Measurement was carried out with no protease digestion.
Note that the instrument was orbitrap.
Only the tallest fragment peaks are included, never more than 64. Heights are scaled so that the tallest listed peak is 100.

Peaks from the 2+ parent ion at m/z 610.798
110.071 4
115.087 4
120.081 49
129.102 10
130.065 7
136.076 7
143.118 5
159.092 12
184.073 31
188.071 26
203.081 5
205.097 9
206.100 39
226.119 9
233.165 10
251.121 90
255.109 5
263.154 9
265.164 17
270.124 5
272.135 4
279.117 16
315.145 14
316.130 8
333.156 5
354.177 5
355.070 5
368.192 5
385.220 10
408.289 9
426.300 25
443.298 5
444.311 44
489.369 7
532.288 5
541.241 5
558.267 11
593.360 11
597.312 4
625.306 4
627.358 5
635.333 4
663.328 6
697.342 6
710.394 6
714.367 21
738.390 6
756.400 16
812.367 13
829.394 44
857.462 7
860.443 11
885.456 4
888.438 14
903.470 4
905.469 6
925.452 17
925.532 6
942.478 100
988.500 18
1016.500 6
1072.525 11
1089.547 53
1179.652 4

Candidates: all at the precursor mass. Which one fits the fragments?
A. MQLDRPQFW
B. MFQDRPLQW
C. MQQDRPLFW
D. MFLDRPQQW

D, MFLDRPQQW.

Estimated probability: 99%
Explained peaks: 120.081 = imm(F); 159.092 = imm(W); 205.097 = y1; 226.119 = PQ internal; 251.121 = a2; 272.135 = DR internal; 279.117 = b2; 315.145 = y2-H2O; 316.130 = y2-NH3; 333.156 = y2; 354.177 = PQQ internal; 385.220 = LDR internal; 532.288 = FLDR internal; 541.241 = y4-NH3; 558.267 = y4; 635.333 = a5; 663.328 = b5; 697.342 = y5-NH3; 714.367 = y5; 812.367 = y6-NH3; 829.394 = y6; 860.443 = a7; 888.438 = b7; 925.452 = y7-NH3; 942.478 = y7; 988.500 = a8; 1016.500 = b8; 1072.525 = y8-NH3; 1089.547 = y8